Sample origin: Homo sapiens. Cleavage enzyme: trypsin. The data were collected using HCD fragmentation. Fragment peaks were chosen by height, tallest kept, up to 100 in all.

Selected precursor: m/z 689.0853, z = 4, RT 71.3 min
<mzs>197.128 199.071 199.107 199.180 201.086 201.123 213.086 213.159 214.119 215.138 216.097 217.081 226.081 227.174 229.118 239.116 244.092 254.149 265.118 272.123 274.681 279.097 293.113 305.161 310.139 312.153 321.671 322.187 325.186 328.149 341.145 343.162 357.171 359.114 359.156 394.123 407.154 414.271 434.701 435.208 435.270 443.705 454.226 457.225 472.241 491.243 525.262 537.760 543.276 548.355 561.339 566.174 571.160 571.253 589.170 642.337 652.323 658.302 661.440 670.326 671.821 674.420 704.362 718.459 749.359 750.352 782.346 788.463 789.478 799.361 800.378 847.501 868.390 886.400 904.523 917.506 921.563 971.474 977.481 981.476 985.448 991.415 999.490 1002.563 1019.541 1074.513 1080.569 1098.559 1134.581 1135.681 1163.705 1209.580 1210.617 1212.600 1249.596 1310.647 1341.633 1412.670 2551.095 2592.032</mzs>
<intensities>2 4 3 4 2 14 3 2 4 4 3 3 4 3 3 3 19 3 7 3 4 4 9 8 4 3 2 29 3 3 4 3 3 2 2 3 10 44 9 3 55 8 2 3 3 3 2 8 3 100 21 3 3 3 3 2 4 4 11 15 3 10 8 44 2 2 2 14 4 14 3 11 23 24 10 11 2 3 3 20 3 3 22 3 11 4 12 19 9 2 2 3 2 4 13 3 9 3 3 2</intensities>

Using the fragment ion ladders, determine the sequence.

In neutral form, the 4+ precursor at m/z 689.0853 has a mass of 2752.312 Da.

For the y series, read from the C-terminus and start from water plus a proton (19.018):
y2 322.187: +303.169 = a gap (could be F + R, in either order)
y3 435.270: +113.083 = L/I
y4 548.355: +113.085 = L/I
y5 661.440: +113.085 = L/I
y6 718.459: +57.019 = G
y7 847.501: +129.042 = E
y8 904.523: +57.022 = G
y9 1019.541: +115.018 = maybe D
y10 1134.581: +115.040 = D
y11 1249.596: +115.015 = D
y12 1412.670: +163.074 = Y
Difference between MH+ and the last y ion: 1340.65 = a gap, not read here

b series (read from the N-terminus; start 1.007, a proton):
b ion 457.225: +456.218 = a gap, not read here
b ion 571.253: +114.028 = N
b ion 670.326: +99.073 = V
b ion 799.361: +129.035 = E
b ion 886.400: +87.039 = S
b ion 999.490: +113.090 = L/I
b ion 1098.559: +99.069 = V
b ion 1212.600: +114.041 = N
b ion 1341.633: +129.033 = E

These singly charged ions give only part of the sequence: (456.218 Da)NVESLVNEYDD(115.018 Da)GEGLLL(303.169 Da). Read L as L or I.

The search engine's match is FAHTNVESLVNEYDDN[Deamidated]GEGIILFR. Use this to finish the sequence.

Gap 456.218 -> FAHT (456.212)
Gap 115.018 -> N[Deamidated] (115.027)
Gap 303.169 -> FR (303.170)
Whole peptide: calculated 2752.298 Da, measured 2752.312.

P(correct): 99%
Matched peaks: {"322.187": "y2", "435.270": "y3", "548.355": "y4", "274.681": "y4(2+)", "661.440": "y5", "718.459": "y6", "847.501": "y7", "904.523": "y8", "1019.541": "y9", "1134.581": "y10", "1249.596": "y11", "1412.670": "y12", "457.225": "b4", "571.253": "b5", "670.326": "b6", "799.361": "b7", "886.400": "b8", "443.705": "b8(2+)", "999.490": "b9", "1098.559": "b10", "1212.600": "b11", "1341.633": "b12", "305.161": "y2-NH3", "652.323": "b6-H2O", "782.346": "b7-NH3", "868.390": "b8-H2O", "434.701": "b8-H2O(2+)", "981.476": "b9-H2O", "491.243": "b9-H2O(2+)", "642.337": "a6", "199.071": "int. ES-H2O", "199.180": "int. II-CO", "201.123": "int. SL", "213.159": "int. LV", "214.119": "int. NV", "216.097": "int. TN", "217.081": "int. ES", "226.081": "int. NE-H2O", "227.174": "int. II", "229.118": "int. VE", "244.092": "int. NE", "265.118": "int. EY-CO", "279.097": "int. YD", "293.113": "int. EY", "343.162": "int. NVE", "394.123": "int. YDD", "407.154": "int. NEY"}
Further peaks fit a co-eluting peptide: AAESLADPTEYENLFPGLK (3+), giving b3 272.123, b4 359.156, y4 414.271, b5 472.241, b6 543.276, y5 561.339, b7 658.302, y6 674.420, y7 788.463, y8 917.506, b10 985.448, y9 1080.569